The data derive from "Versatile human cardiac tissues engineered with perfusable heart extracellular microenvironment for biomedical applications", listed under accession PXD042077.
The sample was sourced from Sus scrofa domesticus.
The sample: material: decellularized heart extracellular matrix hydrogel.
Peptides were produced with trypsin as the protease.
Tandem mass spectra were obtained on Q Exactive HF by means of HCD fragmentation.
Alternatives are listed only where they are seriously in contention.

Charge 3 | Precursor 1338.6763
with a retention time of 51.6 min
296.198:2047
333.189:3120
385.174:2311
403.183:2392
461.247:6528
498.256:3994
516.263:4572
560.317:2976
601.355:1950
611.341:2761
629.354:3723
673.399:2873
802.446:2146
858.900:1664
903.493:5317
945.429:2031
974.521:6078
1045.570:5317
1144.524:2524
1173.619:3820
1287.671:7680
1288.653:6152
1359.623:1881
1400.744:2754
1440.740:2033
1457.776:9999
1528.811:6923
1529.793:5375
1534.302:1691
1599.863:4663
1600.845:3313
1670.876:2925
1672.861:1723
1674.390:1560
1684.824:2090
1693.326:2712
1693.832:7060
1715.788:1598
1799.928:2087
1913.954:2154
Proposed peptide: LLSDSLPPSTGTFQEAQSQLNEAAAGLNQAATELVQASR
Confidence: secure
Calculated monoisotopic mass: 4012.9978 Da | Error: +2.3 ppm | Matched intensity: 78% | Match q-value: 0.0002
Explained peaks: 296.198 b3-18 | 333.189 y3 | 403.183 LSDS internal | 461.247 y4 | 498.256 b5-18 | 516.263 b5 | 560.317 y5 | 601.355 a6 | 611.341 b6-18 | 629.354 b6 | 673.399 y6 | 802.446 y7 | 903.493 y8 | 974.521 y9 | 1045.570 y10 | 1173.619 y11 | 1287.671 y12 | 1400.744 y13 | 1440.740 y14-17 | 1457.776 y14 | 1528.811 y15 | 1599.863 y16 | 1670.876 y17 | 1684.824 y33-17(2+) | 1693.326 y33(2+) | 1693.832 y33(2+) 13C | 1799.928 y18 | 1913.954 y19